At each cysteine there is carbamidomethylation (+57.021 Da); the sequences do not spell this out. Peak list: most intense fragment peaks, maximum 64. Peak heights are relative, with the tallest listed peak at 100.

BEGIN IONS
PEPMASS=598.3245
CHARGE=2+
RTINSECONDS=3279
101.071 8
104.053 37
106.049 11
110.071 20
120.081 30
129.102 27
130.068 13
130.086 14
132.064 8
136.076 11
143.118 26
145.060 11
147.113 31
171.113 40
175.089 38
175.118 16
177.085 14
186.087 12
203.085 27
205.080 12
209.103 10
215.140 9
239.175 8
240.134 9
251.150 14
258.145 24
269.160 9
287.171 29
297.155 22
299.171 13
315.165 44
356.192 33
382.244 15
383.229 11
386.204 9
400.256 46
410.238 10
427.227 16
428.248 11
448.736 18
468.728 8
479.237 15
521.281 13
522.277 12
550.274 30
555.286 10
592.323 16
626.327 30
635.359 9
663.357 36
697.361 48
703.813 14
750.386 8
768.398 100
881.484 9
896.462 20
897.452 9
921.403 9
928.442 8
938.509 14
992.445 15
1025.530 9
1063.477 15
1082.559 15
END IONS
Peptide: LGSGIAAAQAHLS - 99%
PTMs: none | Precursor mass error: -1.0 ppm | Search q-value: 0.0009 | Neutral mass: 1194.634 Da | Order not fixed by the main ion series: H11-L12
Ion assignments:
106.049: y1
356.192: y3
427.227: y4
555.286: y5
626.327: y6
697.361: y7
768.398: y8
881.484: y9
938.509: y10
1025.530: y11
1082.559: y12
171.113: b2
258.145: b3
315.165: b4
428.248: b5
750.386: y8-H2O
240.134: b3-H2O
297.155: b4-H2O
410.238: b5-H2O
143.118: a2
287.171: a4
400.256: a5
145.060: int GS
209.103: int AH
251.150: int HL
101.071: imm Q
110.071: imm H

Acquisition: Sample: Marchantia polymorpha. The sample: run type: fraction series; material: thallus with rhizoids; pooled conditions: Tak-1, Tak-2, Mpfer-1, Mpmri-1; extract: strong cation exchange fractionation; fraction: SCX fraction 6. Proteolytic enzyme: trypsin. Tandem mass spectra were obtained on Q Exactive Plus by means of HCD fragmentation.